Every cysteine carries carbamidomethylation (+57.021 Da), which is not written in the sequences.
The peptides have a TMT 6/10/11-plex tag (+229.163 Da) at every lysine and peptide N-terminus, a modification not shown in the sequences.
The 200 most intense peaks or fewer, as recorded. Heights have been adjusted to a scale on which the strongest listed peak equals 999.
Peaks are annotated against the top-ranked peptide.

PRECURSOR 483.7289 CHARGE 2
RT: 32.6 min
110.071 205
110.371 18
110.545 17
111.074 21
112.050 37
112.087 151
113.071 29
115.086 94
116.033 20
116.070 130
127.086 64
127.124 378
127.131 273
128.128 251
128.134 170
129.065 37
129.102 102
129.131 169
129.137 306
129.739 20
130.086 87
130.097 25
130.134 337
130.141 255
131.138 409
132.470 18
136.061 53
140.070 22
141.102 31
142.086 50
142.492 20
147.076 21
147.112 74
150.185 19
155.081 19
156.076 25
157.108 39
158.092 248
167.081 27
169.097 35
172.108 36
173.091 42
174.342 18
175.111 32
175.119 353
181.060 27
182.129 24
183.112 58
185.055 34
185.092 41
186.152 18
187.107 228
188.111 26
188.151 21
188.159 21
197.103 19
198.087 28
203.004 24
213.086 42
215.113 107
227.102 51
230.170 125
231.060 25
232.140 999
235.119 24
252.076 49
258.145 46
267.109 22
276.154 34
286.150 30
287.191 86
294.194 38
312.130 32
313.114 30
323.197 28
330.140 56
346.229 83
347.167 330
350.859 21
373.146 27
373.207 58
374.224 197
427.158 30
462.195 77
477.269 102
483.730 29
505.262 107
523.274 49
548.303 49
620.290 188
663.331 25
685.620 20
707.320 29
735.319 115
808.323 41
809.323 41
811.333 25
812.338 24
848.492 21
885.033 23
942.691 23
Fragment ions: 112.087 imm. R-NH3 | 127.124 tag reporter | 127.131 tag reporter | 128.128 tag reporter | 128.134 tag reporter | 129.131 tag reporter | 129.137 tag reporter | 130.134 tag reporter | 130.141 tag reporter | 131.138 tag reporter | 157.108 y1-H2O | 158.092 y1-NH3 | 175.119 y1 | 215.113 y2-NH3 | 230.170 intact tag | 231.060 int(N[Deamidated]D) | 232.140 y2 | 287.191 b1 | 330.140 y3-NH3 | 346.229 a2 | 347.167 y3 | 374.224 b2 | 462.195 y4 | 477.269 a3 | 483.730 parent++ | 505.262 b3 | 620.290 b4 | 707.320 a5 | 735.319 b5
Top hit: GSMN[Deamidated]DGR - 99%
Calculated monoisotopic mass: 965.4439 Da
Precursor error: -0.7 ppm
Backbone bonds with an ion: 6 of 6
Protein match: FACT complex subunit SSRP1 (SSRP1, Q08945)
Position in protein: 16-22
Protein's organism: Homo sapiens
Neutral mass: 965.443 Da
Order not shown by the fragments: none

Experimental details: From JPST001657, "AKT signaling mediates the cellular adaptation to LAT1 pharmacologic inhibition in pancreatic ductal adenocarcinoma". organism=Homo sapiens. Recorded for this sample: strain: MIA PaCa-2; material: cells. enzyme=trypsin. The instrument used was Q Exactive.